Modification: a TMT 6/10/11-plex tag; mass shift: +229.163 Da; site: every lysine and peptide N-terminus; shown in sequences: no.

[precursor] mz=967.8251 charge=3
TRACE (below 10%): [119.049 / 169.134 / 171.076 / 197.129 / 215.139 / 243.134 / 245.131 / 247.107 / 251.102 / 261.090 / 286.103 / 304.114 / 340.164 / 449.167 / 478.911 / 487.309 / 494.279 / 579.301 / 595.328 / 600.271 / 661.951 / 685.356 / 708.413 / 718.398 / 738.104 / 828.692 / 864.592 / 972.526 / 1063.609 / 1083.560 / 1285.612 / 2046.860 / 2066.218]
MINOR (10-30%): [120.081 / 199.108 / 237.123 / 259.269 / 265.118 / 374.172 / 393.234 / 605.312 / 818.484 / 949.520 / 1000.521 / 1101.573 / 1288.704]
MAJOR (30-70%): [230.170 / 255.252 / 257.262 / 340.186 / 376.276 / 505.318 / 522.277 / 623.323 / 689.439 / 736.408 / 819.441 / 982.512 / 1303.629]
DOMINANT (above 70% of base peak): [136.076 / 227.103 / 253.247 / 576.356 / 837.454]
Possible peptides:
- YETITYTSDYFPELMELAEK (0.99)
Modified residues: only the fixed ones
Elemental formula: C128[13C]8H203N23[15N]2O42S
Calculated monoisotopic mass: 2900.4447 Da
Mass error: +3.0 ppm
Bond coverage: 15 of 19
Taxon: Pisum sativum
Fragment matches: {"120.08": "imm(F)", "136.08": "imm(Y)", "197.13": "TI-H2O internal", "199.11": "PE-CO internal", "215.14": "TI internal", "227.10": "PE internal", "230.17": "cleaved tag", "237.12": "TY-CO internal", "243.13": "EL internal", "245.13": "FP internal", "247.11": "TY-H2O internal", "261.09": "ME internal", "265.12": "TY internal", "286.10": "TSD-H2O internal", "304.11": "TSD internal", "340.19": "PEL internal", "374.17": "FPE internal", "376.28": "y1", "393.23": "b1", "487.31": "y2-H2O", "494.28": "a2", "505.32": "y2", "522.28": "b2", "576.36": "y3", "595.33": "a3", "600.27": "PELME internal", "605.31": "b3-H2O", "623.32": "b3", "689.44": "y4", "708.41": "a4", "736.41": "b4", "818.48": "y5", "819.44": "b5-H2O", "837.45": "b5", "949.52": "y6", "972.53": "a6", "982.51": "b6-H2O", "1000.52": "b6", "1083.56": "b7-H2O", "1101.57": "b7", "1285.61": "b9-H2O", "1288.70": "y9", "1303.63": "b9"}

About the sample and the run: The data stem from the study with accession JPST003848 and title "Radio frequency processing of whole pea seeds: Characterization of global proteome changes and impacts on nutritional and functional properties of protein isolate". The specimen is from Lathyrus oleraceus subsp. oleraceus. Protease: trypsin. The data come from Q Exactive.